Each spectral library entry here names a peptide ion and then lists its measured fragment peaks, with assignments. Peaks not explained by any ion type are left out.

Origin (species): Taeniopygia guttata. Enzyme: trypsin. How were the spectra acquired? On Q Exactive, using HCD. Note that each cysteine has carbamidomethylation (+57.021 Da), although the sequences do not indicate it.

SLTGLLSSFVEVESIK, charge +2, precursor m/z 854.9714
<pre>
	120.0808 <0.80> (immonium F)
	129.1022 <0.48> (y1-H2O)
	130.0863 <0.22> (y1-NH3)
	143.1181 <0.21> (GL-CO internal)
	147.1127 <0.47> (y1)
	159.0761 <0.14> (TG internal)
	171.1133 <0.25> (GL internal)
	173.1288 <0.61> (a2)
	183.1123 <0.15> (b2-H2O)
	197.1282 <0.17> (LT-H2O internal)
	199.1802 <0.42> (LL-CO internal)
	201.1232 <0.70> (b2)
	215.1387 <0.19> (LT internal)
	227.1751 <0.47> (LL internal)
	229.1182 <0.25> (VE internal)
	260.1966 <0.15> (y2)
	272.1603 <0.38> (LTG internal)
	341.1814 <0.56> (b4-H2O)
	347.2318 <0.19> (y3)
	359.1916 <0.22> (b4)
	444.2822 <0.20> (a5)
	454.2675 <0.32> (b5-H2O)
	472.2758 <0.18> (b5)
	476.2727 <0.21> (y4)
	575.3369 <0.14> (y5)
	687.3547 <0.18> (y6-NH3)
	704.3750 <0.17> (y6)
	803.4454 <0.17> (y7)
	950.5075 <0.18> (y8)
	1037.5524 <0.39> (y9)
	1124.5836 <1.00> (y10)
	1219.6705 <0.16> (y11-H2O)
	1237.6663 <0.68> (y11)
	1407.7632 <0.15> (y13)
</pre>
How sure: near certain

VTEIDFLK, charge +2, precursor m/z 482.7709
<pre>
	72.0813 <1.00> (immonium V)
	74.0606 <0.21> (immonium T)
	84.0450 <0.10> (immonium E-H2O)
	84.0812 <0.17> (immonium K-NH3)
	86.0968 <0.70> (immonium L/I)
	101.1078 <0.01> (immonium K)
	102.0554 <0.05> (immonium E)
	120.0809 <0.27> (immonium F)
	129.1023 <0.16> (y1-H2O)
	130.0864 <0.08> (y1-NH3)
	147.1128 <0.14> (y1)
	173.1285 <0.27> (a2)
	183.1125 <0.07> (b2-H2O)
	201.1232 <0.22> (b2)
	203.1023 <0.01> (TE-CO internal)
	213.0860 <0.02> (TE-H2O internal)
	231.0973 <0.04> (TE internal)
	260.1972 <0.05> (y2)
	263.1022 <0.01> (DF internal)
	312.1545 <0.02> (b3-H2O)
	340.1499 <0.01> (EID-H2O internal)
	358.1608 <0.01> (EID internal)
	376.1857 <0.02> (IDF internal)
	407.2638 <0.04> (y3)
	505.2294 <0.01> (EIDF internal)
	522.2930 <0.05> (y4)
	635.3759 <0.07> (y5)
	764.4189 <0.11> (y6)
	865.4681 <0.10> (y7)
</pre>
How sure: near certain

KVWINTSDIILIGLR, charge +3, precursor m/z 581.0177
<pre>
	143.1179 <0.11> (IG-CO internal)
	158.0914 <0.08> (y1-NH3)
	159.0915 <0.07> (immonium W)
	171.1134 <0.09> (IG internal)
	175.1192 <0.34> (y1)
	199.1806 <0.32> (II-CO internal)
	216.0974 <0.05> (NT internal)
	227.1752 <0.25> (II internal)
	228.1721 <0.06> (b2)
	284.1971 <0.05> (LIG internal)
	288.2034 <0.07> (y2)
	328.1983 <0.10> (y3-NH3)
	345.2245 <0.56> (y3)
	414.2482 <0.06> (b3)
	418.1545 <0.05> (NTSD internal)
	441.2811 <0.05> (y4-NH3)
	458.3088 <0.80> (y4)
	527.3334 <0.11> (b4)
	571.3925 <1.00> (y5)
	624.3450 <0.05> (b5-NH3)
	684.4771 <0.45> (y6)
	797.5566 <0.08> (y7)
	912.5927 <0.11> (y8)
	944.4839 <0.53> (b8)
	1029.5690 <0.05> (a9)
	1040.5496 <0.05> (b9-NH3)
	1057.5699 <0.31> (b9)
	1170.6499 <0.11> (b10)
</pre>
How sure: near certain

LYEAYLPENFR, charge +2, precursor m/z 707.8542
<pre>
	102.0550 <0.25> (immonium E)
	120.0808 <0.72> (immonium F)
	136.0755 <1.00> (immonium Y)
	175.1185 <0.35> (y1)
	201.0862 <0.24> (EA internal)
	235.1072 <0.10> (AY internal)
	249.1593 <0.71> (a2)
	277.1537 <0.27> (b2)
	293.1116 <0.10> (YE internal)
	348.1938 <0.05> (AYL internal)
	364.1472 <0.16> (YEA internal)
	406.1984 <0.07> (b3)
	436.2282 <0.07> (y3)
	477.2330 <0.05> (b4)
	662.3245 <0.97> (y5)
	775.4072 <0.27> (y6)
	938.4777 <0.32> (y7)
	1009.5010 <0.30> (y8)
	1138.5431 <0.24> (y9)
</pre>
How sure: near certain

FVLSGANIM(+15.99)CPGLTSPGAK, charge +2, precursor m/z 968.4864
<pre>
	147.1129 <0.10> (y1)
	200.1394 <0.07> (y2-H2O)
	201.1232 <0.12> (y2-NH3)
	216.0974 <0.08> (SGA internal)
	218.1491 <0.09> (y2)
	219.1490 <0.81> (a2)
	226.1180 <0.07> (PGA internal)
	243.1085 <0.05> (GAN internal)
	247.1437 <0.91> (b2)
	258.1439 <0.06> (y3-NH3)
	275.1712 <0.08> (y3)
	329.1816 <0.05> (LSGA internal)
	330.1397 <0.10> (SGAN internal)
	360.2283 <0.15> (b3)
	372.2238 <0.98> (y4)
	441.2444 <0.05> (y5-H2O)
	447.2595 <0.08> (b4)
	459.2561 <0.45> (y5)
	559.2500 <0.05> (y11-NH3 2+)
	560.3032 <0.30> (y6)
	575.3163 <0.07> (b6)
	672.3332 <0.13> (b7-NH3)
	689.3636 <0.12> (b7)
	730.4055 <0.07> (y8)
	802.4491 <0.13> (b8)
	827.4615 <1.00> (y9)
	987.4921 <0.61> (y10)
	1070.5322 <0.33> (y11-CH4SO)
	1134.5295 <0.66> (y11)
	1183.6053 <0.14> (y12-CH4SO)
	1247.6095 <0.26> (y12)
	1297.6588 <0.13> (y13-CH4SO)
	1361.6514 <0.33> (y13)
	1425.7159 <0.11> (y15-CH4SO)
	1432.6929 <0.10> (y14)
	1489.7052 <0.21> (y15)
	1512.7365 <0.12> (y16-CH4SO)
	1576.7426 <0.21> (y16)
	1689.8168 <0.08> (y17)
</pre>
How sure: near certain

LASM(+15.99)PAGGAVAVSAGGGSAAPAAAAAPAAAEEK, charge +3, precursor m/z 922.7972
<pre>
	216.0981 <0.02> (SAG internal)
	235.0750 <0.04> (SM(+15.99) internal)
	240.1341 <0.34> (AAP internal)
	273.1185 <0.02> (SAGG internal)
	276.1543 <0.02> (y2)
	311.1708 <0.24> (AAPA internal)
	382.2078 <0.16> (PAAAA internal)
	401.1803 <0.11> (b4-H2O)
	405.1976 <0.02> (y3)
	419.1922 <0.11> (b4)
	440.2120 <0.05> (PAAAE internal)
	453.2462 <0.19> (PAGGAV internal)
	476.2316 <0.05> (y4)
	547.2725 <0.02> (y5)
	584.3043 <0.06> (y13 2+)
	587.2828 <0.09> (b6)
	715.3627 <0.60> (y7)
	772.3679 <0.07> (b9)
	786.3987 <0.26> (y8)
	853.4136 <0.05> (b10-H2O)
	857.4363 <0.26> (y9)
	871.4313 <0.15> (b10)
	924.4523 <0.05> (b11-H2O)
	928.4708 <0.24> (y10)
	942.4673 <0.16> (b11)
	999.5106 <0.18> (y11)
	1023.5190 <0.05> (b12-H2O)
	1041.5402 <0.20> (b12)
	1070.5406 <0.08> (y12)
	1110.5498 <0.06> (b13-H2O)
	1128.5703 <0.05> (b13)
	1167.6016 <1.00> (y13)
	1181.5848 <0.06> (b14-H2O)
	1199.6035 <0.04> (b14)
	1238.6357 <0.15> (y14)
	1256.6195 <0.02> (b15)
	1309.6631 <0.04> (y15)
	1599.7578 <0.05> (b20)
</pre>
How sure: near certain